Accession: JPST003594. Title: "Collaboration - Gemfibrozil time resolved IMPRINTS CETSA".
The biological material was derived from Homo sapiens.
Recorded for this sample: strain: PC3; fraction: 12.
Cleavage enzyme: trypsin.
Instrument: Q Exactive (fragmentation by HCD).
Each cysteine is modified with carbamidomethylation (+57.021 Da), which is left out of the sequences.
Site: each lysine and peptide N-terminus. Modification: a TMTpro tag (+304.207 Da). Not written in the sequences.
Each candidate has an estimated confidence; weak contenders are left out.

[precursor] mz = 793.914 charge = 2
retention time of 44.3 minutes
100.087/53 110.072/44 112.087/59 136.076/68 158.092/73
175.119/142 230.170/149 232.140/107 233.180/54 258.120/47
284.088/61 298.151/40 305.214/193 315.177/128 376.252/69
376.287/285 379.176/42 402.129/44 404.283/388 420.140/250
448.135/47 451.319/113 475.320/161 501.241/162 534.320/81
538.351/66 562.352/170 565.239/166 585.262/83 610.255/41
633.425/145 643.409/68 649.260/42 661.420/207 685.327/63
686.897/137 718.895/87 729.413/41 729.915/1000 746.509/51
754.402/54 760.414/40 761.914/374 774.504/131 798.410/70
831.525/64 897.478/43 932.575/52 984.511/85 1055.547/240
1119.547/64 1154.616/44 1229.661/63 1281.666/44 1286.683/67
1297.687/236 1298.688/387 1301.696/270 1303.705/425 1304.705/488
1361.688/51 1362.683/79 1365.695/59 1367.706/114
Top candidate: VASVLGTM(+15.99)EM(+15.99)GR, very strong
Modified residues: oxidation on M8 and oxidation on M10
Cleavages seen: 10 of 11
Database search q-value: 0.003
From protein: Aflatoxin B1 aldehyde reductase member 2 (AKR7A2, O43488)
Protein's organism: Homo sapiens
Residues whose order the peaks leave open: M8-E9
Ion assignments: 112.087: R-NH3 immonium | 158.092: y1-NH3 | 175.119: y1 | 232.140: y2 | 305.214: intact tag | 315.177: y3-CH4SO | 376.287: a1 | 379.176: y3 | 404.283: b1 | 475.320: b2 | 562.352: b3 | 633.425: a4 | 643.409: b4-H2O | 661.420: b4 | 746.509: a5 | 761.914: prec-CH4SO²⁺ | 774.504: b5 | 831.525: b6 | 932.575: b7 | 1119.547: y11-CH4SO